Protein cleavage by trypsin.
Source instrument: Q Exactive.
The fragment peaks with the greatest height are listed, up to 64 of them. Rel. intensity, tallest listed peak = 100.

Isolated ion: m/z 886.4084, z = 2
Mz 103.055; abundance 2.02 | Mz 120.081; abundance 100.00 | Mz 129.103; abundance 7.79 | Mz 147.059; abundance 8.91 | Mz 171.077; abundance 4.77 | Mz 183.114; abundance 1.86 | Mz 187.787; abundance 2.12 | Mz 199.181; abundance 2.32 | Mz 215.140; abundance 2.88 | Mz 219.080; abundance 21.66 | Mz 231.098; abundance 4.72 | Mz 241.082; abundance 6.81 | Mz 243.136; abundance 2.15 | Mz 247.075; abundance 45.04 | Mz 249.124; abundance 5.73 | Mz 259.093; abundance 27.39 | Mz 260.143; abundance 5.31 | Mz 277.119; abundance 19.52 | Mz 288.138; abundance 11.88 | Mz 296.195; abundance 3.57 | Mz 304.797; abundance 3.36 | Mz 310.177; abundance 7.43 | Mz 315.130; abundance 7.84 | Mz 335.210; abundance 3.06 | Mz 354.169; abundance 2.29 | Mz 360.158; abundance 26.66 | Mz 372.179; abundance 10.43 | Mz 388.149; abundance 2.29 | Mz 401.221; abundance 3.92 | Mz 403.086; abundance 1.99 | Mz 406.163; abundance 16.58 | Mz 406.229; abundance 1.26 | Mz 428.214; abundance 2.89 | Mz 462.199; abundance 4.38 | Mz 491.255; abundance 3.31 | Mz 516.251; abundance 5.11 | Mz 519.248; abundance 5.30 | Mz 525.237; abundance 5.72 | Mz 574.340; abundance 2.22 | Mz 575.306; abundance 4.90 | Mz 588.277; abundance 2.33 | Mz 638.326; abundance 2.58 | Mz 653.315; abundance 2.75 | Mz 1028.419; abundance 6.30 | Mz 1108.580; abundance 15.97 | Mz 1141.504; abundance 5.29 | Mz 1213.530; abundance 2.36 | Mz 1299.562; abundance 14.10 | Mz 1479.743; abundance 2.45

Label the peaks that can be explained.
247.075 [b2]; 360.158 [b3]; 219.080 [a2]; 1299.562 [y11]; 129.103 [y1-H2O]; 310.177 [y2]; 1028.419 [y8]; 1141.504 [y9]; 653.315 [y5]

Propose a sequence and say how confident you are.
1. DMLISALDEMDLDYK	99%

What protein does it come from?
Putative ribosomal RNA large subunit methyltransferase YwbD (ywbD, P39587), residues 138 to 152.

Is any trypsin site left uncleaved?
No, none.